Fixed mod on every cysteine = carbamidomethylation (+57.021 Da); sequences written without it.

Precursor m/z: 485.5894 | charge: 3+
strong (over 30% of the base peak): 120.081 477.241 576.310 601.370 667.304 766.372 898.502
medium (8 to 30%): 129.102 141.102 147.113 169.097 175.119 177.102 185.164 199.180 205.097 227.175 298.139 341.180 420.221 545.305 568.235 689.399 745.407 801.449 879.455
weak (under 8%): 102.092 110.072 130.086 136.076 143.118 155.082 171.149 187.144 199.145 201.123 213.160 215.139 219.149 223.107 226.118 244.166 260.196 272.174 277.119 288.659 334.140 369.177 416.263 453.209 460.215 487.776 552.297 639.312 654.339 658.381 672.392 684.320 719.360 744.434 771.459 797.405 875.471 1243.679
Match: (+27.99)-STVHDVVLVGGSTR
ID confidence: 0.45
Alternative assignments: S(+27.99)TVHDVVLVGGSTR, 0.25; ST(+27.99)VHDVVLVGGSTR, 0.15
The site of the modification is ambiguous.
Precursor neutral mass: 1453.746 Da
Annotated peaks under the best match: y5 = 477.241, b7 = 766.372, b6 = 667.304, y6 = 576.310, b5 = 568.235, b8 = 879.455, y1 = 175.119, y4 = 420.221, internal-VL-CO = 185.164, y7 = 689.399, b3-H2O = 298.139, imm H = 110.072, internal-VV-CO = 171.149, y6^2+ = 288.659, a6 = 639.312, internal-VV = 199.145, internal-TV = 201.123, internal-VL = 213.160, b4 = 453.209, y5-NH3 = 460.215

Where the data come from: Sample: Arabidopsis thaliana. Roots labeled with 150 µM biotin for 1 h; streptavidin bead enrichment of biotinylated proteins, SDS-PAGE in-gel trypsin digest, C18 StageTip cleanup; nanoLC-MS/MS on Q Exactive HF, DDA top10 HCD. The protease here was trypsin. Measurements were performed with Q Exactive HF as the instrument. Fragment m/z values are singly charged equivalents where a charge could be assigned, and as recorded otherwise.